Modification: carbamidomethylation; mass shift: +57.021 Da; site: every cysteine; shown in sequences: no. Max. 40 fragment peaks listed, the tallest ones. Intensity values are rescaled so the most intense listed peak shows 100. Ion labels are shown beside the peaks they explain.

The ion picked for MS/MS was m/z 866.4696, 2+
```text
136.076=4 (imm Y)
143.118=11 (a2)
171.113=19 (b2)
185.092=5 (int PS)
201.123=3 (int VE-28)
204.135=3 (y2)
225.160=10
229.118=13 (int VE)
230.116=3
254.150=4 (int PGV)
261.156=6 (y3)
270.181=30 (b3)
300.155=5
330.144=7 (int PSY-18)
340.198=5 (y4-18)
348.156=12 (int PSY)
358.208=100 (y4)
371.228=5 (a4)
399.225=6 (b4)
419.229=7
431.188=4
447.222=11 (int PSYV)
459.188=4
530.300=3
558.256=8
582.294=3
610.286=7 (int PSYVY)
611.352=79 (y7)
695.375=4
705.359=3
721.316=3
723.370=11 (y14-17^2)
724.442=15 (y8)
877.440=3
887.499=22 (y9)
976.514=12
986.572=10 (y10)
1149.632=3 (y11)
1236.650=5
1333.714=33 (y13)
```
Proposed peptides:
1) GLVEPSYVYLPGVPGGK (99%)
Modifications: none; Mass error: +0.2 ppm; Explained intensity: 85%; Backbone bonds with an ion: 11 of 16

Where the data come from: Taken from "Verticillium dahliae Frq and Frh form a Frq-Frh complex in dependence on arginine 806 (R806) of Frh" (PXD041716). Sampled organism(s): Verticillium dahliae JR2. Digested with trypsin. Which instrument? Q Exactive HF. Where isotope peaks gave a fragment's charge, it was converted to its singly charged m/z.